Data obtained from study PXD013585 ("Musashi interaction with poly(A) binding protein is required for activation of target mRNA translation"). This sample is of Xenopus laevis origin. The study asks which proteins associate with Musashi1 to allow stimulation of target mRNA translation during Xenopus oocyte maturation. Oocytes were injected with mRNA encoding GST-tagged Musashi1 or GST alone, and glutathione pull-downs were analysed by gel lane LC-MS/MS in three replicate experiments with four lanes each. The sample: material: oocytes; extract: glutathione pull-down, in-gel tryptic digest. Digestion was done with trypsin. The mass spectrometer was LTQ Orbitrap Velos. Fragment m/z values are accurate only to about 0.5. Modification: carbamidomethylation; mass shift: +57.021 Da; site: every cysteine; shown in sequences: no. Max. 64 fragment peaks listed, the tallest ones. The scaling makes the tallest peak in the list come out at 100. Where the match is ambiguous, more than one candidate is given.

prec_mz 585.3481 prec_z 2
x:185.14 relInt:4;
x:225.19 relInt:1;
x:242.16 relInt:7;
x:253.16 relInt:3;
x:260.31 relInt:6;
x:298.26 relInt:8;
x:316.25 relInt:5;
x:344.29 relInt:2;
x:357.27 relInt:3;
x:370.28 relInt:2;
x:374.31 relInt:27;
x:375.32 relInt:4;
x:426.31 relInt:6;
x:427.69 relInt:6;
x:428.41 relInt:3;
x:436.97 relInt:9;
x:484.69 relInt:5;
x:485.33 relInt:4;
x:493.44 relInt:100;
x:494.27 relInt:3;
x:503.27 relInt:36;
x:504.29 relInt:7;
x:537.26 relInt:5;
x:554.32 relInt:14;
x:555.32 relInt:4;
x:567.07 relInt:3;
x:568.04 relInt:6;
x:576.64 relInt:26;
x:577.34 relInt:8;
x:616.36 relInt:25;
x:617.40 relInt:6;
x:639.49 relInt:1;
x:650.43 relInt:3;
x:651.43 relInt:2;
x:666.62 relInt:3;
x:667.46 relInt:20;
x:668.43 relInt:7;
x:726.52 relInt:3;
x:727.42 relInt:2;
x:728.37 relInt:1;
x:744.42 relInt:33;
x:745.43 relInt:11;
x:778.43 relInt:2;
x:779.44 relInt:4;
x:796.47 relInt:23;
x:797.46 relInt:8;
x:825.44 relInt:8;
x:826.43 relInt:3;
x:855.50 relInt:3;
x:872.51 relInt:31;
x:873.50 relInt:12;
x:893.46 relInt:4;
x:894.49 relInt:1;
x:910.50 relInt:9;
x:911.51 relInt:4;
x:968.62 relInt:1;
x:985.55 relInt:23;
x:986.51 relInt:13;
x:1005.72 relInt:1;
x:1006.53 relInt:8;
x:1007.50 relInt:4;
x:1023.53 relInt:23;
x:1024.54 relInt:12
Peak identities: 260.31 = y2 | 374.31 = y3 | 744.42 = y6 | 872.51 = y7 | 436.97 = y7 2+ | 985.55 = y8 | 493.44 = y8 2+ | 185.14 = b2 | 298.26 = b3 | 426.31 = b4 | 555.32 = b5 | 668.43 = b6 | 796.47 = b7 | 910.50 = b8 | 1023.53 = b9 | 242.16 = y2-H2O | 357.27 = y3-NH3 | 485.33 = y4-NH3 | 726.52 = y6-H2O | 855.50 = y7-NH3 | 537.26 = b5-H2O | 650.43 = b6-H2O | 778.43 = b7-H2O | 779.44 = b7-NH3 | 893.46 = b8-NH3 | 1006.53 = b9-NH3 | 576.64 = precursor-H2O 2+ | 375.32 = y3 isotope | 745.43 = y6 isotope | 797.46 = b7 isotope | 873.50 = y7 isotope | 894.49 = b8-NH3 isotope | 911.51 = b8 isotope | 986.51 = y8 isotope | 1007.50 = b9-NH3 isotope | 1024.54 = b9 isotope
Interpretation: AILQEIQNLK
Match probability: 0.40
Not ruled out: AIQLEIQNLK [0.35]
The peaks leave doubt about the order of one residue pair.